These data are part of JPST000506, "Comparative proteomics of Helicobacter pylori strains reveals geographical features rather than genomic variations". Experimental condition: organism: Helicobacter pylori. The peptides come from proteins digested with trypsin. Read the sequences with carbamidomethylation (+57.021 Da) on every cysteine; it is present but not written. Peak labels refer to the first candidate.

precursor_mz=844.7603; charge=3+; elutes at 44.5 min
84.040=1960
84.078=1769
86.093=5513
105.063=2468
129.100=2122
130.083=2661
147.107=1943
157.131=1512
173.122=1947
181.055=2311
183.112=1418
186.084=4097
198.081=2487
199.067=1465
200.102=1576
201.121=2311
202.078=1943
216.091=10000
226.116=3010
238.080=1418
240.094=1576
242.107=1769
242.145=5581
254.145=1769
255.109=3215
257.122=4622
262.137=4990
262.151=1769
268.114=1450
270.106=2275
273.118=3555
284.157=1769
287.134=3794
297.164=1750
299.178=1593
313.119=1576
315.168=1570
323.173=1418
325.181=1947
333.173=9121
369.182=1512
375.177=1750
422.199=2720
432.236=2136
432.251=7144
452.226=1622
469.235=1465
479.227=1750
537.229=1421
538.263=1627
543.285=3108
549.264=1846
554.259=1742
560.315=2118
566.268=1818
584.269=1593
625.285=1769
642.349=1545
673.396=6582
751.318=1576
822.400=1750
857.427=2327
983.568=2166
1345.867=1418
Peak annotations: b2 216.091, y3 333.173, y4 432.251, y6 673.396, y2 262.137, GQA internal 257.122, b3 287.134, ANS internal 273.118, ANS-H2O internal 255.109, y5-NH3 543.285, y1-NH3 130.083, b2-H2O 198.081, b9 857.427, b3-NH3 270.106, y10-CH4SO 983.568, y1-H2O 129.100, y5 560.315, GM[+15.9949]GI internal 375.177, b6-NH3 584.269, y3-H2O 315.168, b2-NH3 199.067
Suggested sequence: SQANSLGQAIANTNDGM[+15.9949]GIIQVADK
Reliability: 0.90
Other contenders: none close
Chemical formula: C103H174N32O40S; Monoisotopic mass: 2531.2286 Da; Intensity explained: 48%; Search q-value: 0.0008; Observed mass: 2531.259 Da; Residues whose order the peaks leave open: S1-Q2, N4-A9, I10-I19, D24-K25